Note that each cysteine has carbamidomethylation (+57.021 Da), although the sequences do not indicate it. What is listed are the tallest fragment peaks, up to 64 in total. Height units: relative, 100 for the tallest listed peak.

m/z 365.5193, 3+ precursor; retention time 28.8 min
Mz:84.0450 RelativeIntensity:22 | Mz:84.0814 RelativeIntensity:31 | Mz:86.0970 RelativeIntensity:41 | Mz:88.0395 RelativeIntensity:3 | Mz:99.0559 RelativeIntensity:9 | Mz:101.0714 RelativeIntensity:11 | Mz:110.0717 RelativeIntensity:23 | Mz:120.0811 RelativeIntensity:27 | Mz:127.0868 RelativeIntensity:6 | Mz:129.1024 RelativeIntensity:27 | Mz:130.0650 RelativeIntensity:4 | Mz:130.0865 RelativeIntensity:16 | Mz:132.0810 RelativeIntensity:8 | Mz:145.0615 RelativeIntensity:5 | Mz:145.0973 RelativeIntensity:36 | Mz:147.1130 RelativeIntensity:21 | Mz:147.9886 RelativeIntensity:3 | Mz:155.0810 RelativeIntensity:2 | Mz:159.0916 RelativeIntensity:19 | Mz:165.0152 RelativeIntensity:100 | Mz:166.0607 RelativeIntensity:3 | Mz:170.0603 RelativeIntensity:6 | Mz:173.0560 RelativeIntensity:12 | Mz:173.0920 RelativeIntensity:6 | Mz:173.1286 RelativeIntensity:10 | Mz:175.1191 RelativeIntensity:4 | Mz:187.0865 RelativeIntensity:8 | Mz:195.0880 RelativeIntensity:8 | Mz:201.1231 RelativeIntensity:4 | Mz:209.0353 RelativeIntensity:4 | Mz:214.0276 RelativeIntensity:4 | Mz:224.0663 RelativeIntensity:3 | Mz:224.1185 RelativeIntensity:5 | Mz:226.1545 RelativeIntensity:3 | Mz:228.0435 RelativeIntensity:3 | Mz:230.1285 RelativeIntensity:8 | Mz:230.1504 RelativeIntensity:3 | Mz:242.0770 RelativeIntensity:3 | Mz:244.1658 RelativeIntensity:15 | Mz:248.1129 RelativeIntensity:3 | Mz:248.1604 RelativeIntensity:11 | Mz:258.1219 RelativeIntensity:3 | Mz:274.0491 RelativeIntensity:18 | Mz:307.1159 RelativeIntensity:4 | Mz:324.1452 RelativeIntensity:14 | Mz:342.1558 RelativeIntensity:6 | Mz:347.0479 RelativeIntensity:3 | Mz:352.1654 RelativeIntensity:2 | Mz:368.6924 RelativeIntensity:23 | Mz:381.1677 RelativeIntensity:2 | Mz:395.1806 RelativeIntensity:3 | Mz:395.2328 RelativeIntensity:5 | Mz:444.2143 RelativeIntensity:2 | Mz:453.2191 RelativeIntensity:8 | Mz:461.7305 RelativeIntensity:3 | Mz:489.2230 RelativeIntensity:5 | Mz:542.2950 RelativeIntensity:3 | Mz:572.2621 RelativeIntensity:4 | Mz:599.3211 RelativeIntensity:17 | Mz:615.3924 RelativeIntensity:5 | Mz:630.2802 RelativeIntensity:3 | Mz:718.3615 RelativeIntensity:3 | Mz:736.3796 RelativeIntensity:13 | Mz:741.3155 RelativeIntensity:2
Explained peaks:
immonium K-NH3: 84.0814
immonium H: 110.0717
immonium F: 120.0811
y1-H2O: 129.1024
y1-NH3: 130.0865
a2: 145.0973
y1: 147.1130
b2-H2O: 155.0810
immonium W: 159.0916
b2: 173.0920
y2-H2O: 230.1504
y2: 248.1604
int. HGF: 342.1558
int. GFF: 352.1654
y6++: 368.6924
int. WHG: 381.1677
int. AWH: 395.1806
y3: 395.2328
y7-NH3++: 453.2191
y7++: 461.7305
int. HGFF: 489.2230
y4: 542.2950
y5: 599.3211
y6-H2O: 718.3615
y6: 736.3796
Proposed sequence: TAWHGFFTK
Certainty: firm, 99%
Modified residues: none | Chemical formula: C54H71N13O12 | Theoretical neutral mass: 1093.5345 Da | Share of listed intensity explained: 46% | From protein: Globin domain-containing protein (M513_08117, A0A085NUZ4) | Residues: 121-129 | Protein's organism: Trichuris suis | Residues whose order the peaks leave open: T1-A2

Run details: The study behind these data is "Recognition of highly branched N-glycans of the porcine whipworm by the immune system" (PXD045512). The sample was obtained from Trichuris suis. The proteins had been digested by trypsin. Instrument for these spectra: Q Exactive.